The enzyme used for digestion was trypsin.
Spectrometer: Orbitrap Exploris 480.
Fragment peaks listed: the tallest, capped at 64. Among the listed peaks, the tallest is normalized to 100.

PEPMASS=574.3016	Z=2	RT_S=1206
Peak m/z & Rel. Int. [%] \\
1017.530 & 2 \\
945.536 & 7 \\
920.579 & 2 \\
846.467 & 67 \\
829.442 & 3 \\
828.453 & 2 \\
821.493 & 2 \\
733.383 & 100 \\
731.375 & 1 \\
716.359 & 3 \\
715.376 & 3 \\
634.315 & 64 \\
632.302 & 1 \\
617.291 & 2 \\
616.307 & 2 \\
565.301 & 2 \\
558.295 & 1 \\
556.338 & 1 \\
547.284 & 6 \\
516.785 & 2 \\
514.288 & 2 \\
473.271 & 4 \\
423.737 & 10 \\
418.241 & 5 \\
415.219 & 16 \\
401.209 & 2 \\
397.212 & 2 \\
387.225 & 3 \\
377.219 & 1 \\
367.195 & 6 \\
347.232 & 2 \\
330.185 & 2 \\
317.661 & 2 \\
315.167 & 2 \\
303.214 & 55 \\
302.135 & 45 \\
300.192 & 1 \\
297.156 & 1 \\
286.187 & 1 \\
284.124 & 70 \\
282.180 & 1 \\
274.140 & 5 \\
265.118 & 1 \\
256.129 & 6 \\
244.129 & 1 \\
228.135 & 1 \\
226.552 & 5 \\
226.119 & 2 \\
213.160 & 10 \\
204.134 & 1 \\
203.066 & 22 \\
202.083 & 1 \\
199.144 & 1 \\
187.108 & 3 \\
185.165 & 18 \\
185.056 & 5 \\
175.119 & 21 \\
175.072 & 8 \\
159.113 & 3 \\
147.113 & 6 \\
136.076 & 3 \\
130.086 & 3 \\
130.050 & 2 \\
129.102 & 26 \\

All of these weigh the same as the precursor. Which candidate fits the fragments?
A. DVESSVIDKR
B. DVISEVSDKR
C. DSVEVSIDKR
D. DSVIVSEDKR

Choice D (DSVIVSEDKR). Match counts for b and y ions: 4 for A, 7 for B, 10 for C and 17 for D.

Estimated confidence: almost certain
Peak assignments:
159.113 → internal-SV-CO
175.072 → a2+
175.119 → y1+
185.056 → b2-H2O+
185.165 → internal-VI-CO
187.108 → internal-SV
203.066 → b2+
213.160 → internal-VI
244.129 → internal-DK
274.140 → a3+
282.180 → internal-SVI-H2O
284.124 → b3-H2O+
286.187 → y2-NH3+
300.192 → internal-SVI
302.135 → b3+
303.214 → y2+
317.661 → y5++
367.195 → y6++
387.225 → a4+
397.212 → b4-H2O+
415.219 → b4+
418.241 → y3+
423.737 → y7++
473.271 → y8++
514.288 → b5+
516.785 → y9++
547.284 → y4+
565.301 → precursor-H2O++
616.307 → y5-H2O+
617.291 → y5-NH3+
634.315 → y5+
715.376 → y6-H2O+
716.359 → y6-NH3+
733.383 → y6+
828.453 → y7-H2O+
829.442 → y7-NH3+
846.467 → y7+
945.536 → y8+